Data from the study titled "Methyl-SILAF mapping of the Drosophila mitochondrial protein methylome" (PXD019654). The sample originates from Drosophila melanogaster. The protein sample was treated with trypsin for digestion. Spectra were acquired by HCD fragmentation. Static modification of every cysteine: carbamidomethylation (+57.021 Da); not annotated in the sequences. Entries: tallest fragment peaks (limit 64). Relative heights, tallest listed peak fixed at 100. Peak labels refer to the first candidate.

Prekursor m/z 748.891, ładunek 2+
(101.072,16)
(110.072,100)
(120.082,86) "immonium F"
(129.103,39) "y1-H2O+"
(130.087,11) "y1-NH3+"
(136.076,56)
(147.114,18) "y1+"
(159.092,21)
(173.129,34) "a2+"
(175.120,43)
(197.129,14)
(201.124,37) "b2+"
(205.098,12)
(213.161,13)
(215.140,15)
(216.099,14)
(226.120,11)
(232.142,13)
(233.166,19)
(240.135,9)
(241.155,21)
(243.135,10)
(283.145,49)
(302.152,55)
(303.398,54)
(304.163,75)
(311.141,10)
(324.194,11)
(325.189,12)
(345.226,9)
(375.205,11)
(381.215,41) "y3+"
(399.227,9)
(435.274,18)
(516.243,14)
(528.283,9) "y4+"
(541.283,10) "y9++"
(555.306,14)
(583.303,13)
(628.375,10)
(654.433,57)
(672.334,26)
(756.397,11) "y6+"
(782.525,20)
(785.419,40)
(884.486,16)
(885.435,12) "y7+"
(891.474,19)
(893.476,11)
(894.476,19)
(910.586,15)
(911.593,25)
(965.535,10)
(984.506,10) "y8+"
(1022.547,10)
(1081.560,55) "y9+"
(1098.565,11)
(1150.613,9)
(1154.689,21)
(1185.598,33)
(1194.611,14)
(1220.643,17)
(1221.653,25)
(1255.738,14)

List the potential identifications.
SLTNPVEVEFSFK
ID confidence: 0.99

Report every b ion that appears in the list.
b2.

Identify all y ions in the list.
y1, y3, y4, y6, y7, y8 and y9.

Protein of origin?
AT22563p1 (CG42372-RA, G7H7Y4), residues 46 to 58; it is shared, with other genes numbering 1.

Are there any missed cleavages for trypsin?
Missed cleavages: none.